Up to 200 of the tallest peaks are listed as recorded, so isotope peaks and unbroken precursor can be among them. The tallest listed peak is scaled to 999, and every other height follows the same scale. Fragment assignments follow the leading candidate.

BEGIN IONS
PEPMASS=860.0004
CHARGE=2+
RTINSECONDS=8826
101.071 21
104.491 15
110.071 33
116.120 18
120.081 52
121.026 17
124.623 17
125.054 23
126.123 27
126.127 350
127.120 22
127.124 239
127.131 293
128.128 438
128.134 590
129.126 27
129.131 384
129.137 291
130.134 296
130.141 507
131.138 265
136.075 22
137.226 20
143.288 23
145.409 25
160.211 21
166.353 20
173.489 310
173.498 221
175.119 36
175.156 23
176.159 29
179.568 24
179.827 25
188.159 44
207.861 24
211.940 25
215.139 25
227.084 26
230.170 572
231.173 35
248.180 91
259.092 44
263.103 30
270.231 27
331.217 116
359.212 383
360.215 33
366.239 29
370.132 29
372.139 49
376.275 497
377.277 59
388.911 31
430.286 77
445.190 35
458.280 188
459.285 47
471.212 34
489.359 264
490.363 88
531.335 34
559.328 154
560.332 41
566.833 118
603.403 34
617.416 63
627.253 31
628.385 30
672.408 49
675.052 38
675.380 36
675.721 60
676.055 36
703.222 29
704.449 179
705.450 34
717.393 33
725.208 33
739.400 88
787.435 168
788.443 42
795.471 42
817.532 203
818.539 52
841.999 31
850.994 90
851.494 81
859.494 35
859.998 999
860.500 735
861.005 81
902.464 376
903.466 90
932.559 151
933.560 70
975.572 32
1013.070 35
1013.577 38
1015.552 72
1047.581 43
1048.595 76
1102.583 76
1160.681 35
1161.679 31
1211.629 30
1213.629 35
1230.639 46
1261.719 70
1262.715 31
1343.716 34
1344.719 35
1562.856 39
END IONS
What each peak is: immonium Q at 101.071 | tag reporter at 126.123 | tag reporter at 126.127 | tag reporter at 127.120 | tag reporter at 127.124 | tag reporter at 127.131 | tag reporter at 128.128 | tag reporter at 128.134 | tag reporter at 129.126 | tag reporter at 129.131 | tag reporter at 129.137 | tag reporter at 130.134 | tag reporter at 130.141 | tag reporter at 131.138 | int TL at 215.139 | whole tag at 230.170 | whole tag+i at 231.173 | a(1) at 331.217 | b(1) at 359.212 | b(1)+i at 360.215 | y(1) at 376.275 | y(1)+i at 377.277 | a(2) at 430.286 | int TLDD at 445.190 | b(2) at 458.280 | b(2)+i at 459.285 | y(2) at 489.359 | y(2)+i at 490.363 | a(3) at 531.335 | b(3) at 559.328 | b(3)+i at 560.332 | y(3) at 617.416 | b(4) at 672.408 | y(4) at 704.449 | y(4)+i at 705.450 | b(5) at 787.435 | b(5)+i at 788.443 | y(5) at 817.532 | y(5)+i at 818.539 | precursor-H2O^2 at 850.994 | precursor-H2O^2+i at 851.494 | precursor^2 at 859.998 | precursor^2+i at 860.500 | precursor^2+2i at 861.005 | b(6) at 902.464 | b(6)+i at 903.466 | y(6) at 932.559 | y(6)+i at 933.560 | b(7) at 1015.552 | y(7) at 1047.581 | b(8) at 1102.583 | b(9) at 1230.639 | y(9) at 1261.719 | y(9)+i at 1262.715 | b(10) at 1343.716 | b(10)+i at 1344.719
Best candidate: (+229.16)-EVTLDDISQIK(+229.16) [0.99]
Molecular formula: C70[13C]8H133N15[15N]2O25 | Theoretical neutral mass: 1717.9868 Da | Share of listed intensity explained: 81% | Measured neutral mass: 1717.986 Da | Residues whose order the peaks leave open: none

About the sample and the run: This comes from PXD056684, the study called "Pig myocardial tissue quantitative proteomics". The sample was obtained from Sus scrofa domesticus. Recorded for this sample: strain: Large White; material: myocardial tissue. Digestion protease: trypsin. Fragmentation was carried out by HCD, with Orbitrap Fusion as the instrument.